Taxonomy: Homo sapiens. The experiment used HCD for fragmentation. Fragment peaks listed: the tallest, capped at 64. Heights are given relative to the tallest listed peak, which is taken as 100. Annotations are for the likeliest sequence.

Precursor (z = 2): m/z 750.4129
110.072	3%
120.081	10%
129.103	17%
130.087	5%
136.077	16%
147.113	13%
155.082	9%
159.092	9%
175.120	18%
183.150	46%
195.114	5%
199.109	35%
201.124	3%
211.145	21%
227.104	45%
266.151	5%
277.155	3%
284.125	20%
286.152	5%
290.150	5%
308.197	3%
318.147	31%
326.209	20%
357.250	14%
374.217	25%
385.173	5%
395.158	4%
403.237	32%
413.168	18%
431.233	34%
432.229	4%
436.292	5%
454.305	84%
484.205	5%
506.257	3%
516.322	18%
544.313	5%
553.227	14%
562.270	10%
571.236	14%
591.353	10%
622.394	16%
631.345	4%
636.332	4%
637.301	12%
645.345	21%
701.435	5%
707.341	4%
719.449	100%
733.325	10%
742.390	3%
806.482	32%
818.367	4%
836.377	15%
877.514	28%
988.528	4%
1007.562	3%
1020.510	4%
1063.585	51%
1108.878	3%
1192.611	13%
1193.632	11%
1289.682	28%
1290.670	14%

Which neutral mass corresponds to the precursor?
Take the m/z, subtract 1.00728, multiply what remains by 2, and you get 1498.811 Da.

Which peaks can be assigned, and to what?
mz,ion
147.113,y1 +K
357.250,y3 +PL
454.305,y4 +P
622.394,y6 +PA
719.449,y7 +P
806.482,y8 +S
877.514,y9 +A
1063.585,y11 +GE
1289.682,y13 +PE
645.345,y13²⁺
211.145,b2 +PL
308.197,b3 +P
129.103,y1-H2O
130.087,y1-NH3
436.292,y4-H2O
183.150,a2
195.114,int PP
199.109,int PE-CO
227.104,int PE
266.151,int PPA
284.125,int PEG
385.173,int EASP
413.168,int PEGE
484.205,int PEGEA
571.236,int PEGEAS

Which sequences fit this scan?
1) PLPEGEASPPAPPLK [99%]

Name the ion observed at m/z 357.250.
m/z 357.250 = y3; the last 3 residues (PLK), charge 1+.